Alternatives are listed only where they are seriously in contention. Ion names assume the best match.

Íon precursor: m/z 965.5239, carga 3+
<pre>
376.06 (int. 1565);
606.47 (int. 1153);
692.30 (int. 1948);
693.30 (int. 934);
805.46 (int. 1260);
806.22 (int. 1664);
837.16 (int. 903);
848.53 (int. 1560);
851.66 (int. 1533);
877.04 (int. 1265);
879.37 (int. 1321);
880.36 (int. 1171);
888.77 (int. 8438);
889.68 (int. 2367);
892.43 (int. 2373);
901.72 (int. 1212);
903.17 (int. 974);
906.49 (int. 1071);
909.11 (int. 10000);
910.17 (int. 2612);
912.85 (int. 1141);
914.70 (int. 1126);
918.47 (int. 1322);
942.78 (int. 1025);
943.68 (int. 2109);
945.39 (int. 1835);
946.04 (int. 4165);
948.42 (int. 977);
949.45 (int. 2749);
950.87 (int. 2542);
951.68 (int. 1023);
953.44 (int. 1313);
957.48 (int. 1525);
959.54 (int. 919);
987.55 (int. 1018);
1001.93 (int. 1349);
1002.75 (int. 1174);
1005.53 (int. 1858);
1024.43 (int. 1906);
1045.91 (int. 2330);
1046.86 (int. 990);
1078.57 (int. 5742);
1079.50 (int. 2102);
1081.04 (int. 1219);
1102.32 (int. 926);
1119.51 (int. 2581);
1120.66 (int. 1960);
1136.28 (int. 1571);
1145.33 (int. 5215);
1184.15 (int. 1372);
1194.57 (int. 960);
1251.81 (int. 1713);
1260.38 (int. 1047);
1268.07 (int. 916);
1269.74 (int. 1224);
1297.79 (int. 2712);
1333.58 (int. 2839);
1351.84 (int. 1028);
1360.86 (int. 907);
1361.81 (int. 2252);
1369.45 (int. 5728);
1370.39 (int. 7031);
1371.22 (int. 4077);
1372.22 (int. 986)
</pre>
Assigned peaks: y3 (606.47), y5 (848.53), y6 (949.45), y7 (1078.57), y11²⁺ (888.77), y15²⁺ (1102.32), y17²⁺ (1297.79), b3 (692.30), b4 (805.46), b5 (892.43), b6 (1005.53), b7 (1119.51), b10²⁺ (851.66), b11²⁺ (909.11), b14²⁺ (1081.04), b15²⁺ (1145.33), b17²⁺ (1260.38), p-H2O³⁺ (959.54), b3 M+1 (693.30), y7 M+1 (1079.50), b7 M+1 (1120.66)
Best candidate: [TMT6plex]-AC[Nethylmaleimide]YLSINPQK[TMT6plex]DETLETEK[TMT6plex] (firm, 99%)
Mods: a TMT 6/10/11-plex tag on the N-terminus, N-ethylmaleimide on C2, a TMT 6/10/11-plex tag on K10 and a TMT 6/10/11-plex tag on K18; Molecular formula: C119[13C]12H211N26[15N]3O41S; Matched intensity: 43%; Backbone bonds with an ion: 13 of 17; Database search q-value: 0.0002; Taxon: Mus musculus; Residues whose order the peaks leave open: C2-Y3, P8-K10, T16-E17

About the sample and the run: Sample species: Mus musculus. For digestion, trypsin was used. Which instrument and fragmentation? LTQ Orbitrap Velos and CID. The fragment scans are low resolution (about ±0.5 m/z).